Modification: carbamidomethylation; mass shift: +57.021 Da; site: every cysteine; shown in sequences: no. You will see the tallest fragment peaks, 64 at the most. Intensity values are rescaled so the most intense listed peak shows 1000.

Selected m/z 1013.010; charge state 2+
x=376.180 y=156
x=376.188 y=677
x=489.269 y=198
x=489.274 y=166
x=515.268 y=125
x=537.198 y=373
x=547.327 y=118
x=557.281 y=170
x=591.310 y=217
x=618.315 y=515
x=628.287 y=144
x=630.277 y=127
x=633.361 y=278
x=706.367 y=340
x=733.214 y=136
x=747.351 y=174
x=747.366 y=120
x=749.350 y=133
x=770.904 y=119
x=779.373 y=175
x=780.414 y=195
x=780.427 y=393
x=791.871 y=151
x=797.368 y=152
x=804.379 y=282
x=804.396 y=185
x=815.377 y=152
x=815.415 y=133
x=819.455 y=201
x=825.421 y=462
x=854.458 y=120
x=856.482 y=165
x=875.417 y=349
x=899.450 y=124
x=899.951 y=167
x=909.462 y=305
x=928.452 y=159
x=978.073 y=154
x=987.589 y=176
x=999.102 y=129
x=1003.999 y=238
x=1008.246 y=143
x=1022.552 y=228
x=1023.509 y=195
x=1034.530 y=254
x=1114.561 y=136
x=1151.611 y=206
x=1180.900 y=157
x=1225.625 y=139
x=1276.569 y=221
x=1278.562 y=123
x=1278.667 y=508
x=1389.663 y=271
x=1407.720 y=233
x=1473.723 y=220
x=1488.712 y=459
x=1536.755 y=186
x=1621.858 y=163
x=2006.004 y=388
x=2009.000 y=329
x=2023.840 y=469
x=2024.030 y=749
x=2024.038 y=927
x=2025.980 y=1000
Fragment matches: b(3) = 376.188; b(5) = 618.315; y(12) = 1278.667; y(15)++ = 825.421; y(7) = 780.427; b(8) = 875.417; y(8) = 909.462; b(7) = 804.379; y(6) = 633.361; p-H2O++ = 1003.999; y(13) = 1407.720; y(9) = 1022.552; b(4) = 489.269; y(14) = 1536.755; b(6) = 747.351
Possible peptides:
#1 DLFIEEGAQIEFSTLNAK (99%)
Mods: none; Formula: C91H141N21O31; Calculated mass: 2024.0102 Da; Intensity explained: 30%; Backbone bonds with an ion: 10 of 17; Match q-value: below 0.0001; Order taken from the database: D1-F3, S13-K18

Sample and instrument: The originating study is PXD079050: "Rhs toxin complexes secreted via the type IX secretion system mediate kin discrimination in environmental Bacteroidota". Taxonomy: Chryseobacterium nematophagum. The study asks how Rhs toxin complexes (RtnA, RtnB, RtnC) of Chryseobacterium nematophagum are secreted and whether secretion depends on the type IX secretion system. Culture supernatant proteins (secretomes) from wild type and a T9SS mutant were compared by label-free proteomics, three replicates each. Sample details: material: culture supernatant (secreted proteins); time: overnight culture; extract: TCA precipitation. Digest: trypsin. Acquisition instrument: timsTOF HT.